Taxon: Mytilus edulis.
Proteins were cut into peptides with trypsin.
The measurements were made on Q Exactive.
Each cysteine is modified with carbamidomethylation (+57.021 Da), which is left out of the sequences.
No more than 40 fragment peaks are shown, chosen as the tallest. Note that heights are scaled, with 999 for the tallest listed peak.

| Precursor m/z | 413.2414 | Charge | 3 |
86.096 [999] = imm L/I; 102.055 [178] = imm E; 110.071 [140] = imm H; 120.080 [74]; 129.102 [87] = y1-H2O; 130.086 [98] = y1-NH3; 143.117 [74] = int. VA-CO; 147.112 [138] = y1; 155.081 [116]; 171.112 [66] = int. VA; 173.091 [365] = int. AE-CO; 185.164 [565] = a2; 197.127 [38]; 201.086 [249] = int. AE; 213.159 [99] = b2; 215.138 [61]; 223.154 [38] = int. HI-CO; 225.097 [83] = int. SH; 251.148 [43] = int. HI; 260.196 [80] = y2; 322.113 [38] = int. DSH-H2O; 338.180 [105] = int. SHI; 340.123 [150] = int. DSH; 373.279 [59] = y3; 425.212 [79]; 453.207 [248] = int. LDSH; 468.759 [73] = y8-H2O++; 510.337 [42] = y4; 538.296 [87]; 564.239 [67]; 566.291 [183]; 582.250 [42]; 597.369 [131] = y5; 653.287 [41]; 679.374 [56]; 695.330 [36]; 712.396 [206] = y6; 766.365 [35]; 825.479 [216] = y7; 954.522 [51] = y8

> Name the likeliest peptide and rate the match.
LVAELDSHILK, very high

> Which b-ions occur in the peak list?
b2.